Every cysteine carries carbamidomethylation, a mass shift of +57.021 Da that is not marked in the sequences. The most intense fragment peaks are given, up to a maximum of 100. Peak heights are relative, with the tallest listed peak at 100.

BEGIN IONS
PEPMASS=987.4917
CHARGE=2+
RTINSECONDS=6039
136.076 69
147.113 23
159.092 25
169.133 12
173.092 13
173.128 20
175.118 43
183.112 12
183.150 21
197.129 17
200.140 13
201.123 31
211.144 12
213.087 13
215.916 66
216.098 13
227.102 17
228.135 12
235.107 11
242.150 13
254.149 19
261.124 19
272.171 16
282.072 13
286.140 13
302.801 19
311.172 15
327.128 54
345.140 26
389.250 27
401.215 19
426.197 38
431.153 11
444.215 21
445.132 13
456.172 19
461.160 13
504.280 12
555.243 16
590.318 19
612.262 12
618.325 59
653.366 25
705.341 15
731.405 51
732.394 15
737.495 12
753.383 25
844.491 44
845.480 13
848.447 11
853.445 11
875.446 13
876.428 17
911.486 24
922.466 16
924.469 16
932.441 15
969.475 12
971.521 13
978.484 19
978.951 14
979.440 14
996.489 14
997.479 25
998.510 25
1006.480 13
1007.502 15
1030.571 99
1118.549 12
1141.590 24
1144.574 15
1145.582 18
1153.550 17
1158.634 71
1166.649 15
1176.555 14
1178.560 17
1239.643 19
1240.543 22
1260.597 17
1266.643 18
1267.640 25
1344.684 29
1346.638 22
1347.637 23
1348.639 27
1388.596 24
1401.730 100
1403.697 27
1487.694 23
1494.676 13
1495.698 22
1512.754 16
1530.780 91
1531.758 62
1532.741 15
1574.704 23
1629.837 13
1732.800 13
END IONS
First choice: GDATVEGWQWLINDTLR, probability 0.99
Theoretical neutral mass: 1972.9643 Da
Error: +2.3 ppm
Share of listed intensity explained: 39%
Backbone bonds with an ion: 12 of 16
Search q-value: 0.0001
Source protein: Tubulin-specific chaperone D (Tbcd, Q8BYA0)
Protein positions: 698-714
Species: Mus musculus
Labelled peaks: 159.092 is imm. W; 175.118 is y(1); 216.098 is a(3); 286.140 is VEG internal; 327.128 is b(4)-H2O; 345.140 is b(4); 389.250 is y(3); 426.197 is b(5)-H2O; 444.215 is b(5); 504.280 is y(4); 555.243 is b(6)-H2O; 612.262 is b(7)-H2O; 618.325 is y(5); 731.405 is y(6); 844.491 is y(7); 978.484 is parent-H2O 2+; 1030.571 is y(8); 1141.590 is y(9)-NH3; 1158.634 is y(9); 1344.684 is y(10); 1401.730 is y(11); 1512.754 is y(12)-H2O; 1530.780 is y(12); 1629.837 is y(13)

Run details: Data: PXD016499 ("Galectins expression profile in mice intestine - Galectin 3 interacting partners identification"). The sample was taken from Mus musculus. The enzyme used for digestion was trypsin. The peptide ions were fragmented by HCD.